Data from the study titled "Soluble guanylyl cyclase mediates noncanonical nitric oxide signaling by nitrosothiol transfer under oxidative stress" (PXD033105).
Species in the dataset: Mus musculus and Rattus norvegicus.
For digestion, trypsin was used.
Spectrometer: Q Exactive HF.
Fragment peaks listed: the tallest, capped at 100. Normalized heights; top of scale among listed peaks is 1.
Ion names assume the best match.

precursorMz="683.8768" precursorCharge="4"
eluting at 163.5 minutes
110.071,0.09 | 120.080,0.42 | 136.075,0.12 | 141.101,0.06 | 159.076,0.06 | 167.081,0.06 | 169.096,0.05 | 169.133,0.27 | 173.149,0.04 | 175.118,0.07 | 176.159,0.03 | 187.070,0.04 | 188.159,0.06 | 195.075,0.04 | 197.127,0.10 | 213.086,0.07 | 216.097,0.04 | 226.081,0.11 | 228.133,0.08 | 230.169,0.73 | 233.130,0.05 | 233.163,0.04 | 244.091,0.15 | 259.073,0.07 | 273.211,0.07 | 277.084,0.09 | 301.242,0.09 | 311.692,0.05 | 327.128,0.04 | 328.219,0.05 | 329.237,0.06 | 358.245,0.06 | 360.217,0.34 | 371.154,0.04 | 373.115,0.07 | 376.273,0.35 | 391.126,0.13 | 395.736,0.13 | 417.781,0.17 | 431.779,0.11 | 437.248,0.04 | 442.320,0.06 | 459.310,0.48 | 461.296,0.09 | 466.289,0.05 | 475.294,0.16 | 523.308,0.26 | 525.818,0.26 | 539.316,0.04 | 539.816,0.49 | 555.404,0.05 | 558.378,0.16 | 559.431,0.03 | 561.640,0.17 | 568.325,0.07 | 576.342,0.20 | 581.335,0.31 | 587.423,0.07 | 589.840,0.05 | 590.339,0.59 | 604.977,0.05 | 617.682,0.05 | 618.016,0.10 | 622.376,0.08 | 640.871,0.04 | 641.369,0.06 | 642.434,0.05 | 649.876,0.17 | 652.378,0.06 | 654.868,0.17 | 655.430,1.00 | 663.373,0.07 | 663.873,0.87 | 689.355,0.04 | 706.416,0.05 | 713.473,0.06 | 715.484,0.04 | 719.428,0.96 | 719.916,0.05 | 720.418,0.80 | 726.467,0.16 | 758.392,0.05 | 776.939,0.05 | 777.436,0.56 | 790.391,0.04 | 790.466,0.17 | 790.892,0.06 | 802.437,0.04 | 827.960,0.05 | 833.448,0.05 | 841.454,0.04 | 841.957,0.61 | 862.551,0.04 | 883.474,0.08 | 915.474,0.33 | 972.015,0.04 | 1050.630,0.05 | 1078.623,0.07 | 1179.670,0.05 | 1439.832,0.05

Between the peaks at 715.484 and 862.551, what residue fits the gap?
gap=147.067; residue=phenylalanine (F); residue mass=147.068

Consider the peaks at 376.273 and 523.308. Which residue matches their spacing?
Measured gap 147.035 versus residue mass 147.035: a match to methionine (M) with oxidation.

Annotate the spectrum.
  655.430 y4-CH4SO
  719.428 y4
  663.873 b8++
  720.418 b9++
  230.169 cleaved tag
  841.957 b11++
  590.339 b7++
  777.436 b10++
  539.816 b6++
  459.310 y2-CH4SO
  120.080 immonium F
  376.273 y1
  360.217 y4++
  915.474 b12++
  581.335 b7-H2O++
  169.133 PV-CO internal
  523.308 y2
  790.466 y5
  654.868 b8-H2O++
  558.378 y3-CH4SO
  726.467 y5-CH4SO
  475.294 b5++
  244.091 NE internal
  395.736 y5++
  391.126 NEM[Oxidation] internal
  431.779 b4++
  226.081 NE-H2O internal
  197.127 PV internal
  277.084 EM[Oxidation] internal
  622.376 y3
  228.133 LN internal
  373.115 NEM[Oxidation]-H2O internal
  259.073 EM[Oxidation]-H2O internal
  587.423 b1
  1078.623 b6
  358.245 b3++
  141.101 AP-CO internal
  1439.832 b9
  1179.670 b7
  1050.630 a6
  169.096 AP internal
  311.692 y3++
  328.219 y4-CH4SO++
  466.289 b5-H2O++
  833.448 b11-NH3++
  862.551 b4
  216.097 NE-CO internal
  715.484 b3
  972.015 b13++
  559.431 a1

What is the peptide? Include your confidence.
[TMT6plex]-K[TMT6plex]AGFSETFLNEM[Oxidation]IAPVM[Oxidation]K[TMT6plex] [0.99]

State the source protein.
Prenylcysteine oxidase 1 (Pcyox1, Q9CQF9, Mus musculus), residues 205 to 222 (shared; other genes: 1).

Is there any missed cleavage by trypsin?
Yes, 1; the enzyme did not cut after K1.

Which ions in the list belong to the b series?
b1, b3, b4, b5, b6, b7, b8, b9, b10, b11, b12 and b13.

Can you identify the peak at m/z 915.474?
m/z 915.474 is labelled b12++, which refers to the first 12 residues (KAGFSETFLNEM), charge 2+.